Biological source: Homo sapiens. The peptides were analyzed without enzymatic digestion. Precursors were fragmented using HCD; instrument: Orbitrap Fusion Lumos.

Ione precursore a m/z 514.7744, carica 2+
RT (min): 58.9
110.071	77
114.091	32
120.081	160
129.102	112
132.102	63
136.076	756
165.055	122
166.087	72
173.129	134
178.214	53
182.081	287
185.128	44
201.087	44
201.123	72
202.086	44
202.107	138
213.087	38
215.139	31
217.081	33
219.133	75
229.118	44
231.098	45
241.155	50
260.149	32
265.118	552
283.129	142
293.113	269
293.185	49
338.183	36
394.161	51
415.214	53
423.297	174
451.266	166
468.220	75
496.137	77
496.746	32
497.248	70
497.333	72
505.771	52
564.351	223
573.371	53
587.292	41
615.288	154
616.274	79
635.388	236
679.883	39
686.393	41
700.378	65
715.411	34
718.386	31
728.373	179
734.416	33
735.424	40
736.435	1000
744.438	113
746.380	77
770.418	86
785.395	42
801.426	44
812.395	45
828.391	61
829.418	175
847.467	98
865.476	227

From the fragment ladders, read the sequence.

With m/z 514.7744 and charge 2+, the precursor has a neutral mass of 1027.534 Da.

From the C-terminus, the y series, with water plus one proton (19.018) as its origin:
y1 182.081: +163.063 = Y
y2 338.183: +156.102 = R
y3 451.266: +113.083 = L/I
y4 564.351: +113.085 = L/I
y5 635.388: +71.037 = A
y6 736.435: +101.047 = T
y7 865.476: +129.041 = E
End of the y ladder to MH+: 163.07 = Y

b series, N-terminal end first, starting from the mass of a proton (1.007):
b2 293.113: +292.106 = possibly E + Y (order not shown)
b3 394.161: +101.048 = T
b? 847.467: +453.306 = residues not identified by this step
MH+ minus water minus the last b ion: 163.06 = Y

So the match is YETAILRY, and its mass works out to 1027.534 Da. These steps cannot tell L from I.

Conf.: 99%
Annotation: 182.081 [y1], 338.183 [y2], 451.266 [y3], 564.351 [y4], 635.388 [y5], 736.435 [y6], 865.476 [y7], 293.113 [b2], 394.161 [b3], 847.467 [b7], 265.118 [a2], 505.771 [precursor-18^2], 185.128 [internal AI], 213.087 [internal ET-18], 231.098 [internal ET], 136.076 [immonium Y]